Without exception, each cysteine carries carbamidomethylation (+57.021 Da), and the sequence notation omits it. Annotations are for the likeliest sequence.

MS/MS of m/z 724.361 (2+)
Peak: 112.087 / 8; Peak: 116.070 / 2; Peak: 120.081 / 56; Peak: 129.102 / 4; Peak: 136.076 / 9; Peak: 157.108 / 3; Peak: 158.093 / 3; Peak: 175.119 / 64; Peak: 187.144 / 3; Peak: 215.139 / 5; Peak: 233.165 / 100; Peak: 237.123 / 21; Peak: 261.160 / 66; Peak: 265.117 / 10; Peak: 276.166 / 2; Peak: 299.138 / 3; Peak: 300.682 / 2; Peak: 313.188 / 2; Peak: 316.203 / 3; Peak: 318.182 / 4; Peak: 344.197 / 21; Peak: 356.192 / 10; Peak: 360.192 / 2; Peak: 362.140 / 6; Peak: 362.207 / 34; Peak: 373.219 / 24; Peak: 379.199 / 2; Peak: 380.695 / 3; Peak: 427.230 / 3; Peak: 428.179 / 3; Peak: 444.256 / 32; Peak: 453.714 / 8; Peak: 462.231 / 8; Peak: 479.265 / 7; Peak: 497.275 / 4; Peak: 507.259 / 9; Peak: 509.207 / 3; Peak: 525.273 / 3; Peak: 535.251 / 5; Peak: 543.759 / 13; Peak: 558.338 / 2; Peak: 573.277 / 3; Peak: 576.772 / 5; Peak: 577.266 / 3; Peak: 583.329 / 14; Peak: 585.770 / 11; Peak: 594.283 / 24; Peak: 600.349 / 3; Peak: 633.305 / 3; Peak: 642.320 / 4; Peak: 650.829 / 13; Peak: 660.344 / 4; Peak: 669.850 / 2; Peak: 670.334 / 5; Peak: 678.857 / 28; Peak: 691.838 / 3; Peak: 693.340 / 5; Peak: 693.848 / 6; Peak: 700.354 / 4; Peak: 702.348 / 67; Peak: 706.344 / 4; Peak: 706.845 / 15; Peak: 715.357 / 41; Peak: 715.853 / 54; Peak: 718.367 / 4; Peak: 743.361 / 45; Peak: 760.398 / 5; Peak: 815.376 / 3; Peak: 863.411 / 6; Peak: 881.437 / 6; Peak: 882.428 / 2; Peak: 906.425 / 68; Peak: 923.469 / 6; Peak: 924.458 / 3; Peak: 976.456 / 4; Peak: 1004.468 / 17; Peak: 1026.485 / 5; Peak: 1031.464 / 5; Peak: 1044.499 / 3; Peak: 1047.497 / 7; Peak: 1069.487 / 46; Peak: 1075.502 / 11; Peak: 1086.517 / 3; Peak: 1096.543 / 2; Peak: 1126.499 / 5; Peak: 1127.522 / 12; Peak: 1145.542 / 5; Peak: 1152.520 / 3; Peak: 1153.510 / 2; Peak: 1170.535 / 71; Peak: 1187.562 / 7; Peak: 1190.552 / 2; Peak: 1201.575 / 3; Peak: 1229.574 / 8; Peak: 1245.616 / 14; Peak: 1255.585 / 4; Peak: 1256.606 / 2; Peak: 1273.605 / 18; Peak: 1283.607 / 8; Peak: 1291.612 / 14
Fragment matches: 175.119 -> y_1, 276.166 -> y_2, 373.219 -> y_3, 444.256 -> y_4, 600.349 -> y_5, 300.682 -> y_5²⁺, 760.398 -> y_6, 380.695 -> y_6²⁺, 462.231 -> y_7²⁺, 1086.517 -> y_8, 543.759 -> y_8²⁺, 1187.562 -> y_9, 594.283 -> y_9²⁺, 650.829 -> y_10²⁺, 261.160 -> b_2, 362.207 -> b_3, 525.273 -> b_4, 1004.468 -> b_7, 1075.502 -> b_8, 1273.605 -> b_10, 157.108 -> y_1-H2O, 158.093 -> y_1-NH3, 356.192 -> y_3-NH3, 427.230 -> y_4-NH3, 583.329 -> y_5-NH3, 743.361 -> y_6-NH3, 906.425 -> y_7-NH3, 453.714 -> y_7-NH3²⁺, 1069.487 -> y_8-NH3, 535.251 -> y_8-NH3²⁺, 1170.535 -> y_9-NH3, 585.770 -> y_9-NH3²⁺, 1283.607 -> y_10-NH3, 642.320 -> y_10-NH3²⁺, 344.197 -> b_3-H2O, 507.259 -> b_4-H2O, 1255.585 -> b_10-H2O, 233.165 -> a_2, 497.275 -> a_4, 1245.616 -> a_10, 715.357 -> prec-H2O²⁺, 715.853 -> prec-NH3²⁺, 187.144 -> int(LT-CO), 215.139 -> int(LT), 237.123 -> int(TY-CO), 265.117 -> int(TY), 428.179 -> int(TYY), 112.087 -> imm R-NH3, 120.081 -> imm F, 136.076 -> imm Y
Best candidate: FLTYYCRAPTR
P(correct): 99%
PTMs: only the fixed ones; Formula: C66H98N18O17S; Calculated monoisotopic mass: 1446.7078 Da; Measured neutral mass: 1446.707 Da

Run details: Sample details: run type: standard. How were the ions fragmented? By HCD. Origin: chemical peptide synthesis.